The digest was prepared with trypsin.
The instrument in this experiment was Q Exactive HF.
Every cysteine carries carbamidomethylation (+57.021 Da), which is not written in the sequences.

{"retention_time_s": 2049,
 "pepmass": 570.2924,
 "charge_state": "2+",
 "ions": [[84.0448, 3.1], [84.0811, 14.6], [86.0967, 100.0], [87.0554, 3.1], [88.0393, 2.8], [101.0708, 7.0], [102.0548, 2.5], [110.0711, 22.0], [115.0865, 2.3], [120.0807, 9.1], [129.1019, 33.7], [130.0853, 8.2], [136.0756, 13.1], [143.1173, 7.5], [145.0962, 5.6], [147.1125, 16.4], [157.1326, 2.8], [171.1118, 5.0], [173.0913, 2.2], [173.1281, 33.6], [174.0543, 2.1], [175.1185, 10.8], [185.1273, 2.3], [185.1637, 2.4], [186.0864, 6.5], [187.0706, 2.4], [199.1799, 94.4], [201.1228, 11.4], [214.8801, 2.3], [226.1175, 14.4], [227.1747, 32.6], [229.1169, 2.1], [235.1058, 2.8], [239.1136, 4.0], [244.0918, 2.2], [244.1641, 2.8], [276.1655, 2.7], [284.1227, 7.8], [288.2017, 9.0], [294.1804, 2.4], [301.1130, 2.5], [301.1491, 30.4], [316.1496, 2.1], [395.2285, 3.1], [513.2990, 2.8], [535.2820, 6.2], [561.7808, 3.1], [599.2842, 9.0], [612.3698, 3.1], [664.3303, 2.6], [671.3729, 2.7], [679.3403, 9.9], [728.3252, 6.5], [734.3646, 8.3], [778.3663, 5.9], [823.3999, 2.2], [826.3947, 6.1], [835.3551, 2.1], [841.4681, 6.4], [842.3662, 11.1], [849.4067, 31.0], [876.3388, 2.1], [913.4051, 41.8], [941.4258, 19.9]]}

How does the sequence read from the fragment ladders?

The precursor's neutral mass is 1138.570 Da, given m/z 570.2924 and charge 2+.

Start at 19.018 (water plus a proton) and follow the y series from the C-terminus:
y1 147.1125: +128.0947 = K
y2 294.1804: +147.0679 = F
y3 395.2285: +101.0481 = T
y5 599.2842: +204.0557 = a gap consistent with G + M(+15.99)
y6 728.3252: +129.0410 = E
y7 842.3662: +114.0410 = N
y8 913.4051: +71.0389 = A
From the final y ion to the full peptide (MH+): 226.17 = possibly L/I + L/I

Putting the steps together: [gap 226.17]ANE[gap 204.0557]TFK. This is not a full sequence.

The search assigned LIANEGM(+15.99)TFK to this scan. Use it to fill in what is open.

226.17: LI, 226.168 by calculation
204.0557: GM(+15.99), 204.057 by calculation
Total: 1138.569 Da calculated, 1138.570 Da from the precursor.

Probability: 0.99
What each peak is: 147.1125 y1, 294.1804 y2, 395.2285 y3, 599.2842 y5, 728.3252 y6, 842.3662 y7, 913.4051 y8, 227.1747 b2, 129.1019 y1-18, 130.0853 y1-17, 535.2820 y5-64, 664.3303 y6-64, 778.3663 y7-64, 849.4067 y8-64, 199.1799 a2, 561.7808 precursor-17^2+, 157.1326 internal IA-28, 185.1273 internal IA, 186.0864 internal AN, 187.0706 internal EG, 244.0918 internal NE, 301.1130 internal NEG, 84.0448 imm E-18, 84.0811 imm K-17, 86.0967 imm L/I, 87.0554 imm N, 102.0548 imm E, 120.0807 imm F